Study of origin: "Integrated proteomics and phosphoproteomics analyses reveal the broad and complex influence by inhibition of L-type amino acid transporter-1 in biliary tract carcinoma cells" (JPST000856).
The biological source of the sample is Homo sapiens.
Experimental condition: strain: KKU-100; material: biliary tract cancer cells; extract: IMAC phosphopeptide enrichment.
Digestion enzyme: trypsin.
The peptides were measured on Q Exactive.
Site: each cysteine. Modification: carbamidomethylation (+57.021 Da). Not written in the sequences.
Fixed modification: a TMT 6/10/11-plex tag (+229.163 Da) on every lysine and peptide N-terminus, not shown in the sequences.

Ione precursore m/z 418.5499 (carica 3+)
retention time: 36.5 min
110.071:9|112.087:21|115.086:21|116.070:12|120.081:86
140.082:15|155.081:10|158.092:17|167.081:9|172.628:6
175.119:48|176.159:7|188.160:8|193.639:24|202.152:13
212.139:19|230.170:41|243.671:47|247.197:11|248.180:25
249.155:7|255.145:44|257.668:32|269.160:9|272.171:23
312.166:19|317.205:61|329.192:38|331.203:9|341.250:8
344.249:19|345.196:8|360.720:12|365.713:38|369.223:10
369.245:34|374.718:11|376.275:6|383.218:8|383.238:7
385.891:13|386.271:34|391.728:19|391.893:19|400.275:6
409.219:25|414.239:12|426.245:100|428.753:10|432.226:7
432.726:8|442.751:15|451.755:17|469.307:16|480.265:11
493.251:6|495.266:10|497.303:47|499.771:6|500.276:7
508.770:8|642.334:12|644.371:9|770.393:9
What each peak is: y1 at 175.119 | y2 at 272.171 | y3 at 329.192 | y4 at 426.245 | b1 at 386.271 | b1++ at 193.639 | b2++ at 257.668 | b3++ at 331.203 | y1-NH3 at 158.092 | y2-NH3 at 255.145 | y3-NH3 at 312.166 | y4-NH3 at 409.219 | y5-H3PO4 at 495.266 | y6-H3PO4 at 642.334 | y7-H3PO4 at 770.393 | b2-NH3 at 497.303 | b2-NH3++ at 249.155 | b3-NH3 at 644.371 | b4-H3PO4++ at 365.713 | b5-H3PO4++ at 414.239 | b6-H3PO4++ at 442.751 | parent-H3PO4+++ at 385.891 | internal-PG at 155.081 | imm(R-NH3) at 112.087 | imm(F) at 120.081 | intact tag at 230.170
Peptide: RQFS[Phospho]PGPR (prob. 99%)
Modified residues: phosphorylation on S4; Chemical formula: C49[13C]4H86N16[15N]O16P; Calculated monoisotopic mass: 1252.6281 Da; Precursor error: -0.2 ppm; Bonds covered: 7 of 7; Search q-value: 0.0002; Protein match: Neurobeachin (NBEA, Q8NFP9); Protein positions: 1318-1325; Taxon: Homo sapiens; Precursor neutral mass: 1252.628 Da; Residues the ladder does not order: none